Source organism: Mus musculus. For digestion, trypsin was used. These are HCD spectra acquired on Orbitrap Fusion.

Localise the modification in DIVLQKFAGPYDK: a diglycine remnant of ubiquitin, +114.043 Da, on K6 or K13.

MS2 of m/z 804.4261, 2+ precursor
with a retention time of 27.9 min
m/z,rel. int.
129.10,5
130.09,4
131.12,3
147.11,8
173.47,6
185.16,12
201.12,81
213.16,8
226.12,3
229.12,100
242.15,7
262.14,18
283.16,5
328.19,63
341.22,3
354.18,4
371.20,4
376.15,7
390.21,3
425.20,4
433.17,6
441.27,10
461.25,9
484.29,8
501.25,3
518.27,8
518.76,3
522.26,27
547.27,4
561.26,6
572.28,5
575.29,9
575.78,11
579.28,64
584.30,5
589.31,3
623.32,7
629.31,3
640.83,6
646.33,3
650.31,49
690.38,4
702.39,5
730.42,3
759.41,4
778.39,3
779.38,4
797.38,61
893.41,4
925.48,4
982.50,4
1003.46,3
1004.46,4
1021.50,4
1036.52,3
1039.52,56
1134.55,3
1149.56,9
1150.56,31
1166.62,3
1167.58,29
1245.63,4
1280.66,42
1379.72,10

Take y5 at 579.28, y6 at 650.31 and y7 at 797.38: this evidence fits K6 and not K13. Modified at K6: DIVLQK[+114.0429]FAGPYDK.

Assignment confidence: 0.99
Marked peaks: 129.10 = y1-H2O, 130.09 = y1-NH3, 147.11 = y1, 185.16 = int. IV-CO, 201.12 = a2, 213.16 = int. IV, 226.12 = int. AGP, 229.12 = b2, 242.15 = int. LQ, 262.14 = y2, 328.19 = b3, 341.22 = int. VLQ, 371.20 = int. QK[+114.0429], 376.15 = int. PYD, 390.21 = int. K[+114.0429]F, 425.20 = y3, 433.17 = int. GPYD, 441.27 = b4, 461.25 = int. K[+114.0429]FA, 484.29 = int. LQK[+114.0429], 518.27 = int. QK[+114.0429]F, 522.26 = y4, 561.26 = y5-H2O, 575.29 = y9-H2O++, 575.78 = y9-NH3++, 579.28 = y5, 584.30 = y9++, 589.31 = int. QK[+114.0429]FA, 640.83 = y10++, 650.31 = y6, 779.38 = y7-H2O, 797.38 = y7, 1039.52 = y8, 1149.56 = y9-H2O, 1150.56 = y9-NH3, 1166.62 = b10-NH3, 1167.58 = y9, 1280.66 = y10, 1379.72 = y11